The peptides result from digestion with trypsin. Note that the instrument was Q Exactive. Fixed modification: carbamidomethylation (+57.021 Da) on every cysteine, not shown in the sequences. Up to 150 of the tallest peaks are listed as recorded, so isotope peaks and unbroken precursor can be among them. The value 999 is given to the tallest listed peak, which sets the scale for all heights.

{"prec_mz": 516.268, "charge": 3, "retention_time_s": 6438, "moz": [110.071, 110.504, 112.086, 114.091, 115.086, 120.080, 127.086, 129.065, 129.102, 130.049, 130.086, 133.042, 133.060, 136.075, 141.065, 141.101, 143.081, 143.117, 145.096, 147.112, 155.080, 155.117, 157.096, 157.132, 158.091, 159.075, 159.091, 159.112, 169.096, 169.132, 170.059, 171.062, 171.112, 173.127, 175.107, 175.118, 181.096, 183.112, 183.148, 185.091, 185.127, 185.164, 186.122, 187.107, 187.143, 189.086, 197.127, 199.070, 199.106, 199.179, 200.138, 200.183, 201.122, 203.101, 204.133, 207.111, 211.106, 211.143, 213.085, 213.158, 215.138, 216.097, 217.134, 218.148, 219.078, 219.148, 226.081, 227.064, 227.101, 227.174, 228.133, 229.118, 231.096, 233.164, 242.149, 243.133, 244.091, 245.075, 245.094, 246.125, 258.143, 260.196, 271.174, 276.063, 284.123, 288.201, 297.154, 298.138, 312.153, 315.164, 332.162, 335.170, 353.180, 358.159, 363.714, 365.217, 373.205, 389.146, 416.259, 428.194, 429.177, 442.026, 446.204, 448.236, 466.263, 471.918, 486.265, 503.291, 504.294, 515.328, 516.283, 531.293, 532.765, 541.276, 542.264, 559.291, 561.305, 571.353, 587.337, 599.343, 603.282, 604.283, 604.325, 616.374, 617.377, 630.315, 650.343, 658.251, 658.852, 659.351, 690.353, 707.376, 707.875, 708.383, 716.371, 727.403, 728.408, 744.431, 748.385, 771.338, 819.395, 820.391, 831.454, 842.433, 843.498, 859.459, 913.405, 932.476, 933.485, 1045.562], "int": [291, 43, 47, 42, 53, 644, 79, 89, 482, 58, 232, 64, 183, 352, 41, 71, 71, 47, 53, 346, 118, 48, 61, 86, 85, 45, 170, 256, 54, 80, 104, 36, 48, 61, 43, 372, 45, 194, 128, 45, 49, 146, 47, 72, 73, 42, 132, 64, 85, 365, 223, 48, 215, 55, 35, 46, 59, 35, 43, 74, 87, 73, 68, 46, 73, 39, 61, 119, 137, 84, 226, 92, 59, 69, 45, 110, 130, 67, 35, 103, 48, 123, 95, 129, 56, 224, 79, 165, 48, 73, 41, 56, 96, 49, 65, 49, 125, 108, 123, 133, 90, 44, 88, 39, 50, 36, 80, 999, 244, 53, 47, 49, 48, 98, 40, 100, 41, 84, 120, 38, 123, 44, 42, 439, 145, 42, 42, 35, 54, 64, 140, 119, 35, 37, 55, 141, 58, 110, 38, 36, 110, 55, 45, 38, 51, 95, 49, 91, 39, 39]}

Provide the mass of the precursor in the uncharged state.
(m/z − 1.00728) × 3 = 1545.782 Da.

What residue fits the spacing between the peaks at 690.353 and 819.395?
Here the gap is 129.042, a match for glutamate (E) with its residue mass of 129.043.

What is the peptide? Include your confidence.
LLDCLLESHTFAK
Assignment confidence: very strong, 99%

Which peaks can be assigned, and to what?
110.071 (immonium H) | 120.080 (immonium F) | 129.102 (y1-H2O) | 130.086 (y1-NH3) | 133.042 (immonium C(cam)) | 147.112 (y1) | 183.112 (y3++) | 199.179 (a2) | 200.138 (y2-H2O) | 200.183 (a2 isotope) | 201.122 (y2-NH3) | 218.148 (y2) | 227.174 (b2) | 365.217 (y3) | 389.146 (int(LDC)) | 466.263 (y4) | 690.353 (y6) | 819.395 (y7) | 820.391 (y7 isotope) | 932.476 (y8) | 933.485 (y8 isotope) | 1045.562 (y9)

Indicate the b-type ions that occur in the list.
b2.

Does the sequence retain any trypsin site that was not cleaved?
There are none.

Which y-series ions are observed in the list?
y1, y2, y3, y4, y6, y7, y8 and y9.

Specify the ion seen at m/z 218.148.
At m/z 218.148 the ion is y2, which denotes the last 2 residues (AK), charge 1+.